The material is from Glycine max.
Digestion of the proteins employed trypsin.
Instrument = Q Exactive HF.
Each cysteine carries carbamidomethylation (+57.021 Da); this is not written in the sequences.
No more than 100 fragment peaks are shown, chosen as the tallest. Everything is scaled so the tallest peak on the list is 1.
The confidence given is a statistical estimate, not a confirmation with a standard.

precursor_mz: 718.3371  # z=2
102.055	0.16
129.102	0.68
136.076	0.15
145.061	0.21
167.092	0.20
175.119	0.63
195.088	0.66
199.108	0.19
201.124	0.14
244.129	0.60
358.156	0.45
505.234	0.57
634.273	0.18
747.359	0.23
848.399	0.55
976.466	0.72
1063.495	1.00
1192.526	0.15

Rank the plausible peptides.
SGVESGATLETGGDR (high, 99%)

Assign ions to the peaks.
imm(E) = 102.055; b2 = 145.061; y1 = 175.119; b3 = 244.129; y5 = 505.234; y6 = 634.273; y7 = 747.359; y8 = 848.399; y10 = 976.466; y11 = 1063.495; y12 = 1192.526

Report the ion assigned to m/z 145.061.
m/z 145.061 is identified as b2, representing the first 2 residues (SG), charge 1+.

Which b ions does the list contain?
b2 and b3.

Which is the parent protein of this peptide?
aldehyde dehydrogenase (NAD(+)) (ALDH2B2, I1JC17), residues 397 to 411; it is shared, with other genes numbering 1.

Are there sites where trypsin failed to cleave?
None present.